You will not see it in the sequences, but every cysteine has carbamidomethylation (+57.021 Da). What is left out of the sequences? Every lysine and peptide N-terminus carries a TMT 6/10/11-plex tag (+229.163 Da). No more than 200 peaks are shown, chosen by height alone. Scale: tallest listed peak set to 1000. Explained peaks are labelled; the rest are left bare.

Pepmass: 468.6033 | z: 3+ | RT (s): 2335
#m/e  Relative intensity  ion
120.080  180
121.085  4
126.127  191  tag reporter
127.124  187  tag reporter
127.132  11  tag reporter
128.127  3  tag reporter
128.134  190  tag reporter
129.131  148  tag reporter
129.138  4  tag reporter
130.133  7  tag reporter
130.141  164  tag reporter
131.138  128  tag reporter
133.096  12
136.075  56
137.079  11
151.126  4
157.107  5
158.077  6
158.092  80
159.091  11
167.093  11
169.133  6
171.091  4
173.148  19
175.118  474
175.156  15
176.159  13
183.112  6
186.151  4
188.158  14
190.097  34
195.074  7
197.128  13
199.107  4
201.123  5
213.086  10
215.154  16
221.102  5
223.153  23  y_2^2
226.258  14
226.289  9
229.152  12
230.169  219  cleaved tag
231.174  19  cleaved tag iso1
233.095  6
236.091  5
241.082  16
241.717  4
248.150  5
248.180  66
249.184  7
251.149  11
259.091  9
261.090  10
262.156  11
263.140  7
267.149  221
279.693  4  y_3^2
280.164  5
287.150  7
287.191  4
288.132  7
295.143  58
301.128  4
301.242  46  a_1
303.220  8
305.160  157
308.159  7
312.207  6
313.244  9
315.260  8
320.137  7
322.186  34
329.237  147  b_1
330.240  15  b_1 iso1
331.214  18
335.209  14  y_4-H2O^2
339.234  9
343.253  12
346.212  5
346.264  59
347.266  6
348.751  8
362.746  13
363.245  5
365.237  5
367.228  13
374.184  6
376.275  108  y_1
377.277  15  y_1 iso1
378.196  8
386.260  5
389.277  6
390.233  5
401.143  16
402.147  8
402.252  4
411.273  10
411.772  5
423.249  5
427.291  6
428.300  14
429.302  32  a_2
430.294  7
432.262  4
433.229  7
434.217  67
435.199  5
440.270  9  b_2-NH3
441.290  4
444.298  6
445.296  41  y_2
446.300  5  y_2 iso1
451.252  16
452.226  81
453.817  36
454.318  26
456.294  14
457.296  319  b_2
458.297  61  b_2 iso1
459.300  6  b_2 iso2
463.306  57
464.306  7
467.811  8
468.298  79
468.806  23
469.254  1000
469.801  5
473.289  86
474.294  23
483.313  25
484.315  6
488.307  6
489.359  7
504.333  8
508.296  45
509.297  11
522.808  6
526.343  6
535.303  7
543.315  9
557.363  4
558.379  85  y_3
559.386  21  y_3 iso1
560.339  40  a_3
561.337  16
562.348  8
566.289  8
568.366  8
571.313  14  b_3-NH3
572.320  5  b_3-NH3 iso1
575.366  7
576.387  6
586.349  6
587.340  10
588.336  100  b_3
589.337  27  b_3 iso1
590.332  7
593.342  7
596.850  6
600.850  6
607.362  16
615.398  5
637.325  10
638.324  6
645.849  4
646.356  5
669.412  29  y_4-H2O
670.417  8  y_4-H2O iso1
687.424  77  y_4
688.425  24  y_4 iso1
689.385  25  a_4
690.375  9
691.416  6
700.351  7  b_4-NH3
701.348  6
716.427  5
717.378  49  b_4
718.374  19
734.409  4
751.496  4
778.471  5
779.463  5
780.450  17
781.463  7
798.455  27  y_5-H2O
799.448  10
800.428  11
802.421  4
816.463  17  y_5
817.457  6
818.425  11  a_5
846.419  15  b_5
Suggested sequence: VQMEELS[-18.0106]K (moderate)
Precursor neutral mass: 1402.788 Da

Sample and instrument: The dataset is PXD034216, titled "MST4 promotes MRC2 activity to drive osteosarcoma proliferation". Taxon: Homo sapiens. The digesting enzyme was trypsin. Instrument and fragmentation method: Orbitrap Fusion, HCD.